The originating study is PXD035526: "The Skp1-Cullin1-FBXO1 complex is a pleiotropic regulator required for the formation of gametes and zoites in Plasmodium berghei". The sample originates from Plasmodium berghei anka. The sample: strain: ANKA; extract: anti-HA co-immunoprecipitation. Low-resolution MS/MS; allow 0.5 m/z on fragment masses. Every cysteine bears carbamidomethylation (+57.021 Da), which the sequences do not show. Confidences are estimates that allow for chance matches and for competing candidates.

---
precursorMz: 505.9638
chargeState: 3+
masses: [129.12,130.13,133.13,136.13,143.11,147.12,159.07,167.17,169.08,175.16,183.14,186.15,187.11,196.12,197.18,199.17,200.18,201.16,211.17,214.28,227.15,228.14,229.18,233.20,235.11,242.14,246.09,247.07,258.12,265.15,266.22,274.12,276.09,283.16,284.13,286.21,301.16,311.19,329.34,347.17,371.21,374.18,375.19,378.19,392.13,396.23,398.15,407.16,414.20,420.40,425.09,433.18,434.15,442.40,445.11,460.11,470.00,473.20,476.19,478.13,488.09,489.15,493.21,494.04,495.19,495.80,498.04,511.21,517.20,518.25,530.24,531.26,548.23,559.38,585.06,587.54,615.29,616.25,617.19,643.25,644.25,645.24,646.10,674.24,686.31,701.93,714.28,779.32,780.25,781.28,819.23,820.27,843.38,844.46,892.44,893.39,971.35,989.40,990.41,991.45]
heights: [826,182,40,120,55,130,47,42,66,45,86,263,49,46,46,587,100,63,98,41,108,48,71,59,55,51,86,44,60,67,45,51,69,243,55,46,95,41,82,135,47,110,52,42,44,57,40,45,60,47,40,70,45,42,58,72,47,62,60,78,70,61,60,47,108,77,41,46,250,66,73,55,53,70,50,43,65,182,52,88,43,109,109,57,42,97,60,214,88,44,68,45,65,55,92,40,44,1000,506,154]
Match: IIN[+0.9840]GKPLYVGLAEK
Reliability: secure
Not ruled out: none
Modifications: deamidation on N3
Formula: C71H118N16O20
Calculated mass: 1514.8708 Da
Precursor neutral mass: 1514.870 Da
Peak labels: 129.12: y1-H2O | 136.13: Imm-Y | 147.12: y1 | 199.17: a2 | 227.15: b2 | 258.12: y2-H2O | 276.09: y2 | 347.17: y3 | 460.11: y4 | 495.19: y9^2 | 517.20: y5 | 518.25: y5 isotope | 616.25: y6 | 617.19: y6 isotope | 645.24: y12^2 | 701.93: y13^2 | 779.32: y7 | 780.25: y7 isotope | 892.44: y8 | 893.39: y8 isotope | 989.40: y9 | 990.41: y9 isotope